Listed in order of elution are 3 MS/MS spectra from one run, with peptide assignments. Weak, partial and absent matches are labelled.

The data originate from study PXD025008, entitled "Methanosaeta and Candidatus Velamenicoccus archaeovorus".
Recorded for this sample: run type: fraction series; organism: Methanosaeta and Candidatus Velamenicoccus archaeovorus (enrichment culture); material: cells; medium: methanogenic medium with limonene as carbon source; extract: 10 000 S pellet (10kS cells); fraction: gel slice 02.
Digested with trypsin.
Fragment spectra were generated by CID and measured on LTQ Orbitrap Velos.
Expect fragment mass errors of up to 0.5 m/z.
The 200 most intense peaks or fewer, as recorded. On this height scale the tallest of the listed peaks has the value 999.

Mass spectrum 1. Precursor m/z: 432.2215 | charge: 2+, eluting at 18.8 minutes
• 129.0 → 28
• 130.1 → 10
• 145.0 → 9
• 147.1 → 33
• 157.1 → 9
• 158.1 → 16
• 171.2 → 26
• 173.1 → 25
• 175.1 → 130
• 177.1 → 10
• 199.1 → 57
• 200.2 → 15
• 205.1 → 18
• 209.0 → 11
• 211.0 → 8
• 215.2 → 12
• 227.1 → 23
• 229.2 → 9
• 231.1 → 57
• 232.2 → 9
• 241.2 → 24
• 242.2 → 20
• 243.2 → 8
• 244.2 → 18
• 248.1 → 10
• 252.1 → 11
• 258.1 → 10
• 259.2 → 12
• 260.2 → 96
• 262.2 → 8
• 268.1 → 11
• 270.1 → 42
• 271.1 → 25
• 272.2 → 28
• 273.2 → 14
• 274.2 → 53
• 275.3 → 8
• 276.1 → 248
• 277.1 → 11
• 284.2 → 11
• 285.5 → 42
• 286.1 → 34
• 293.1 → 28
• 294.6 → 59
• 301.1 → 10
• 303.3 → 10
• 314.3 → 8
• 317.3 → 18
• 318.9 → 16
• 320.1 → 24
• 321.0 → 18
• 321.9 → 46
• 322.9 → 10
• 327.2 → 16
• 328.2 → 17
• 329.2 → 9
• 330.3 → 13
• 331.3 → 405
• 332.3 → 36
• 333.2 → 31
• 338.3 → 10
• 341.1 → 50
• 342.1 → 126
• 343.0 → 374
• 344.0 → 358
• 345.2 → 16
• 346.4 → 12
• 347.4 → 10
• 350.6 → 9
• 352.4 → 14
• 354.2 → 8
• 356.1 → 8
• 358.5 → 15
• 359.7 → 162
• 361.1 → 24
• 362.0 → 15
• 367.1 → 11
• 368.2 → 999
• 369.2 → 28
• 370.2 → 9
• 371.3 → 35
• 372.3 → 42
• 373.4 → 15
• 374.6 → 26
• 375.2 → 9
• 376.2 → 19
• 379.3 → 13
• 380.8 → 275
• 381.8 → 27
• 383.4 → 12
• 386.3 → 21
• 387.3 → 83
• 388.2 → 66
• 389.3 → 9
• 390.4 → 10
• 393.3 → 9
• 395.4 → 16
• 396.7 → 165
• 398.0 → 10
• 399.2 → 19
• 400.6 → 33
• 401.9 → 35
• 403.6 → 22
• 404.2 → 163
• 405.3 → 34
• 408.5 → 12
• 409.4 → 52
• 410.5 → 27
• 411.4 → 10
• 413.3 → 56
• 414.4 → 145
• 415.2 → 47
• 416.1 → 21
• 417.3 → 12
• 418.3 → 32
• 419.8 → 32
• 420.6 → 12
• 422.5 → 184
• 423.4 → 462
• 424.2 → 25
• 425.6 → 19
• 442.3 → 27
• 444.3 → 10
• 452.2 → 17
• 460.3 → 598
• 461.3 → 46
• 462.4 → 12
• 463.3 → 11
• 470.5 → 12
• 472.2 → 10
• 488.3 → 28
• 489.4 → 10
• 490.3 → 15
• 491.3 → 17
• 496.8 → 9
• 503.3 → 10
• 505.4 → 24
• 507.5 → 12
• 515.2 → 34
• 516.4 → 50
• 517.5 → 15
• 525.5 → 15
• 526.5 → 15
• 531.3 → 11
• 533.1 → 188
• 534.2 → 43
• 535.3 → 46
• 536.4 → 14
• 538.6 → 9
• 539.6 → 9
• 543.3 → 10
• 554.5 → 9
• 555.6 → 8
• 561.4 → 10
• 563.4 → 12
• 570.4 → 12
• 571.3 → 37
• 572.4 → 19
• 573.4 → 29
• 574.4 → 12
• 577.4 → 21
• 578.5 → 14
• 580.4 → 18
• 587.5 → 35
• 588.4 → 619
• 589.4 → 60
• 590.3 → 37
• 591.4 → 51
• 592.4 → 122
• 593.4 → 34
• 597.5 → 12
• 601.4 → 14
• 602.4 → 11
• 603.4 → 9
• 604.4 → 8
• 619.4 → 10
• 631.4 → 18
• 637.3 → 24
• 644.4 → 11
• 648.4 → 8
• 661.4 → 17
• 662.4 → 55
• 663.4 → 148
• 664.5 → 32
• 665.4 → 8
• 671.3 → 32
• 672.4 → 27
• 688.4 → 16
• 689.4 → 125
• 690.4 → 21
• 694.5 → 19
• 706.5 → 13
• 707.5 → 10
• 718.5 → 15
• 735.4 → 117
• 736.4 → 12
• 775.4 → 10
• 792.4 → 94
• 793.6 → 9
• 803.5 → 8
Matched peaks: y1 = 175.1; y2 = 274.2; y3 = 331.3; y4 = 460.3; y5 = 588.4; y6 = 735.4; y6²⁺ = 368.2; y7 = 792.4; y7²⁺ = 396.7; b2 = 129.0; b3 = 276.1; b4 = 404.2; b5 = 533.1; b7 = 689.4; y4-H2O = 442.3; y5-NH3 = 571.3; b4-H2O = 386.3; b7-H2O = 671.3; prec-H2O²⁺ = 423.4; b4 isotope = 405.3; y4 isotope = 461.3; b5 isotope = 534.2; y5 isotope = 589.4; b7 isotope = 690.4; y6 isotope = 736.4; y7 isotope = 793.6
Sequences that fit: {"AGFQEGVR": "confident"}

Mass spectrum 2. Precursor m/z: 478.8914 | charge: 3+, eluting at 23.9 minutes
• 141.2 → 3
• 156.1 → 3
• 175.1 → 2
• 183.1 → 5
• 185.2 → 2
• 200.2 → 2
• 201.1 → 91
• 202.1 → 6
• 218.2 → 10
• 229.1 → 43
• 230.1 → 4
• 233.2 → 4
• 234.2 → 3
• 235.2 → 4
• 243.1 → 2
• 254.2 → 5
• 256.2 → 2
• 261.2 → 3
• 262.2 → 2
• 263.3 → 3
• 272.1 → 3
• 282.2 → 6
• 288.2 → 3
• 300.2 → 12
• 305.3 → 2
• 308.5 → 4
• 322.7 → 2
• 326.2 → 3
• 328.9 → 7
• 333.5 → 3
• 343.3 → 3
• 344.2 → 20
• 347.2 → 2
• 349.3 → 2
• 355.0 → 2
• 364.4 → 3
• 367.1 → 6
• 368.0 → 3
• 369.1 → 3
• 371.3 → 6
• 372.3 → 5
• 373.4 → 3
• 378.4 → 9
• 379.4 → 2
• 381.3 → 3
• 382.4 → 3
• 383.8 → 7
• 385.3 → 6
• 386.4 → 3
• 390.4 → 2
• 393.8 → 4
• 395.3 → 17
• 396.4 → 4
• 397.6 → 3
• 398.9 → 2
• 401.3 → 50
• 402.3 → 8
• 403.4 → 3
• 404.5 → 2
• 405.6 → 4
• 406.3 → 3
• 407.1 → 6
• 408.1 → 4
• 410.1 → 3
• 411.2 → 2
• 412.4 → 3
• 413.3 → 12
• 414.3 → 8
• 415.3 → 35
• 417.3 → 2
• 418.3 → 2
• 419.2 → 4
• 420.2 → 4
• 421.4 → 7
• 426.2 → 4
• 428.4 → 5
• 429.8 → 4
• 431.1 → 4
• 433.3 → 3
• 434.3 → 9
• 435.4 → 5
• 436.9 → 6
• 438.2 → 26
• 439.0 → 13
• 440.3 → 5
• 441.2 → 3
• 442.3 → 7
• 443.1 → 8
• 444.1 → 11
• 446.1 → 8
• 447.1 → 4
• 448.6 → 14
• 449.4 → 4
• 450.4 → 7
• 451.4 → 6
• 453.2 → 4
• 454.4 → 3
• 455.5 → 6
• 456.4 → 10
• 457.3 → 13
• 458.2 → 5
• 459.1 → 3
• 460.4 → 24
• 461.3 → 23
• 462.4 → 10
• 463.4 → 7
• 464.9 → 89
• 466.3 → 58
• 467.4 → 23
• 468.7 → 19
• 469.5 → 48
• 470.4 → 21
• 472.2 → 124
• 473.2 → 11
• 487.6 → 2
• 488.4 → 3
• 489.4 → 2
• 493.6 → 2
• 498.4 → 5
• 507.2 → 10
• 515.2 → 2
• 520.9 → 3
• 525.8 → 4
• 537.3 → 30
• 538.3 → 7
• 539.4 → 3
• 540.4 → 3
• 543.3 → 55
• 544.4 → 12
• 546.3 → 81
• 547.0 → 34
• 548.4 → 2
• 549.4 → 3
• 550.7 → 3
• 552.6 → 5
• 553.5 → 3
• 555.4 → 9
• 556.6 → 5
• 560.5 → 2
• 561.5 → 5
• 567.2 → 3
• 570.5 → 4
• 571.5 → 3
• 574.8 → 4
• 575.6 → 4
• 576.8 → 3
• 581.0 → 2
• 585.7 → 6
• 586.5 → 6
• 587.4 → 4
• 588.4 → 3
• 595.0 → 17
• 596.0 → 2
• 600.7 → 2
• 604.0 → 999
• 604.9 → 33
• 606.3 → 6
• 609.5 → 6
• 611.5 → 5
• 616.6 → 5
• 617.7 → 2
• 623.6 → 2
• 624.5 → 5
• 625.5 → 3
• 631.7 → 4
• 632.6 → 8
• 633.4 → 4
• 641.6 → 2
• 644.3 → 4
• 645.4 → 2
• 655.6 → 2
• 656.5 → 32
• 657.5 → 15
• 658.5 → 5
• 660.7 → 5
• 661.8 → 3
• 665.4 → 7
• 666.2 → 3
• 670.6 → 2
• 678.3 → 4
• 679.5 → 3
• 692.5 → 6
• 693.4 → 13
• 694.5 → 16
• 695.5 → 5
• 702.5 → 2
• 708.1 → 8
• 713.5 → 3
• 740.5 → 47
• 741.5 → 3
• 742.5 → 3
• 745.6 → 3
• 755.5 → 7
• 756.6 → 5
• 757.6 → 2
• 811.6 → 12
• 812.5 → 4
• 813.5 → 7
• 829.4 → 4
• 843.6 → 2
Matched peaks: y8²⁺ = 415.3; y10²⁺ = 546.3; y11²⁺ = 604.0; b2 = 229.1; a2 = 201.1; b8²⁺ or y9²⁺ = 464.9
Sequences that fit: {"DIDYVNAHGSSTR": "fairly confident"}

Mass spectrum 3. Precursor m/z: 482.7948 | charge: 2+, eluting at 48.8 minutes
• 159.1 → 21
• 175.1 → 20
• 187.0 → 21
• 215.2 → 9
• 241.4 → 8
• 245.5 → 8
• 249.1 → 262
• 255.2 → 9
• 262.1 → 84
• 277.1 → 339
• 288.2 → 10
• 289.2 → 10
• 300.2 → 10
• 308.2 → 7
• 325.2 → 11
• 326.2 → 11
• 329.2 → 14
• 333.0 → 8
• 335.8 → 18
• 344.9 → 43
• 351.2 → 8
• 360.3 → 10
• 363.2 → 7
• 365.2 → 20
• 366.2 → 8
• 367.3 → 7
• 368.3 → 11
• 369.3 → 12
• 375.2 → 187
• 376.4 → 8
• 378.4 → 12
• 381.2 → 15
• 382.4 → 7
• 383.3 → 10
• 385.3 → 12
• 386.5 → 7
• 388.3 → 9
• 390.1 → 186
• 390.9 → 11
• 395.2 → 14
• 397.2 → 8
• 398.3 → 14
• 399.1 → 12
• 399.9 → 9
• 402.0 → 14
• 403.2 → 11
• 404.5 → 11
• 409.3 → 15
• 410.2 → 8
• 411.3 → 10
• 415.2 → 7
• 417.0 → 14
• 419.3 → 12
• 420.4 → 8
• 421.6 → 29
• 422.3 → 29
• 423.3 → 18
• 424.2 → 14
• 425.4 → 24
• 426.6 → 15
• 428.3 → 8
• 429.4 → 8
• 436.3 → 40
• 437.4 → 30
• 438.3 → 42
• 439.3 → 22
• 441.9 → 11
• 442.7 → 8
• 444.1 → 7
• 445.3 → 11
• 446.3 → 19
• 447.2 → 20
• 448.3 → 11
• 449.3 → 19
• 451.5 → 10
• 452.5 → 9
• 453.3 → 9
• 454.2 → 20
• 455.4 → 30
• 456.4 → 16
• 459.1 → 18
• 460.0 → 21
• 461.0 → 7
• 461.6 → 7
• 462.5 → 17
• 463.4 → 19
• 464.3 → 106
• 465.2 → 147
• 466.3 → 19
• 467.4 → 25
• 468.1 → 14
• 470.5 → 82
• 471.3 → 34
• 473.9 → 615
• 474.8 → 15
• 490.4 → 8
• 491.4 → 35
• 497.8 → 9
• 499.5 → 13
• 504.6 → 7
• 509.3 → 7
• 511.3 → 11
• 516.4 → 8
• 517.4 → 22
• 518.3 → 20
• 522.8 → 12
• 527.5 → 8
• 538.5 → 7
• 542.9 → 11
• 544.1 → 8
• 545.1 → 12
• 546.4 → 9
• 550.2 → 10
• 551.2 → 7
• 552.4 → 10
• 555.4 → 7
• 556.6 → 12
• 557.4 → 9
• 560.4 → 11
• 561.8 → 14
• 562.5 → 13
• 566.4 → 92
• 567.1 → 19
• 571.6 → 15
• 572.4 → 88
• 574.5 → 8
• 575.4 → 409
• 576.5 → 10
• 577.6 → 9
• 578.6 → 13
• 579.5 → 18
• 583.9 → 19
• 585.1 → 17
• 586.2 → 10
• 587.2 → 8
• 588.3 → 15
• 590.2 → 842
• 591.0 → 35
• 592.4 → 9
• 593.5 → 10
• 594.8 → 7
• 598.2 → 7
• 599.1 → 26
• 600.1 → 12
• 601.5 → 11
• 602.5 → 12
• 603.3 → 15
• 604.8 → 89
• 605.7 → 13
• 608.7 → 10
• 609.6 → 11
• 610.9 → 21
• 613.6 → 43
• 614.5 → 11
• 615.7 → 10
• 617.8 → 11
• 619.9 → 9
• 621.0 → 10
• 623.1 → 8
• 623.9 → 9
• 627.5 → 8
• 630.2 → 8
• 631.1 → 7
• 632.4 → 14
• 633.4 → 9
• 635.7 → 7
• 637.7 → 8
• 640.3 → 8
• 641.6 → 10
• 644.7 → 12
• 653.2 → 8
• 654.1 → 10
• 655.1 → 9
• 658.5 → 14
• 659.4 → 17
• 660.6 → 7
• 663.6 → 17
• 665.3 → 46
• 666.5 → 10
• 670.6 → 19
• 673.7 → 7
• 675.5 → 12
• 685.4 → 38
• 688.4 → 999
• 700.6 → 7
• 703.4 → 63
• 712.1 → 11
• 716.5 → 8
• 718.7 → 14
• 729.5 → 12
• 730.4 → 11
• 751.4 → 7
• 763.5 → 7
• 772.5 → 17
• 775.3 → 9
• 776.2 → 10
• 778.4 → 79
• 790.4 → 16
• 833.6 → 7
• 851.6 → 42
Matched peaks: y2 = 262.1; y3 = 375.2; y6 = 688.4; b2 = 277.1; b5 = 590.2; b6 = 703.4; b5-H2O = 572.4; b6-H2O = 685.4; a2 = 249.1; prec-H2O²⁺ = 473.9; b5 isotope = 591.0
Sequences that fit: {"IYSLLISR": "leaning", "IYLSLISR": "doubtful"}